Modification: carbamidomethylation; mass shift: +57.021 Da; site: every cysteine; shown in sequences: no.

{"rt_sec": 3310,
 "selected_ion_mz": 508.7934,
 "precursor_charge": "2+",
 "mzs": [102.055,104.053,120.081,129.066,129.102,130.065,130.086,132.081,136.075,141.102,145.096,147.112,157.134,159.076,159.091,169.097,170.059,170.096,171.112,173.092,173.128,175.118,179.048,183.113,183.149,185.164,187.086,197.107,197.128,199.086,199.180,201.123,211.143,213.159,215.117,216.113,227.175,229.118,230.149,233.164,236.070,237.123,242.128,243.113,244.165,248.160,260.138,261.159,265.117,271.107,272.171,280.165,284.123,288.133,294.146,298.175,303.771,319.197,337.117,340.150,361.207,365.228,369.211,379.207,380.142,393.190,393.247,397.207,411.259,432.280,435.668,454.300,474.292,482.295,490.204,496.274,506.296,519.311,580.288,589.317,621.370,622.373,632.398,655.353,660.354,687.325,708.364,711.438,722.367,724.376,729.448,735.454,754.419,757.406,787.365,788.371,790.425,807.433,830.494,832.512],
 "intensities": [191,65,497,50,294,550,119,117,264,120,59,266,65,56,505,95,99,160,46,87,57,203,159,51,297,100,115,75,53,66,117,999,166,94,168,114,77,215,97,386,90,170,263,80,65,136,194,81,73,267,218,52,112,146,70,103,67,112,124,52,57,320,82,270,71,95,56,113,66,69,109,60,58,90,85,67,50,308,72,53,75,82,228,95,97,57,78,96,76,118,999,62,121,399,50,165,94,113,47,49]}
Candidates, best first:
* WTPLSLATK (confidence 99%)
Formula: C48H77N11O13 | Backbone bonds with an ion: 8 of 8 | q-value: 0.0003 | Order taken from the database: none
Assigned peaks: 129.102 (y1-18); 130.086 (y1-17); 147.112 (y1); 159.091 (immonium W); 230.149 (y2-18); 248.160 (y2); 260.138 (a2); 280.165 (internal PLS-18); 288.133 (b2); 298.175 (internal PLS); 319.197 (y3); 365.228 (y7(2+)); 411.259 (internal PLSL); 432.280 (y4); 482.295 (internal PLSLA); 519.311 (y5); 632.398 (y6); 711.438 (y7-18); 729.448 (y7); 830.494 (y8)

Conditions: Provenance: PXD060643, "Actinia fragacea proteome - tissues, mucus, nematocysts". Sample source (organism): Actinia fragacea. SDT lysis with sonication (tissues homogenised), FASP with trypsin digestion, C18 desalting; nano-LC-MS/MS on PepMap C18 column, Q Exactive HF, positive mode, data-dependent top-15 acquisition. Sample conditions: material: nematocysts; extract: SDT buffer protein extract, trypsin digest. Cleavage enzyme: trypsin. Mass spectrometer used: Q Exactive HF.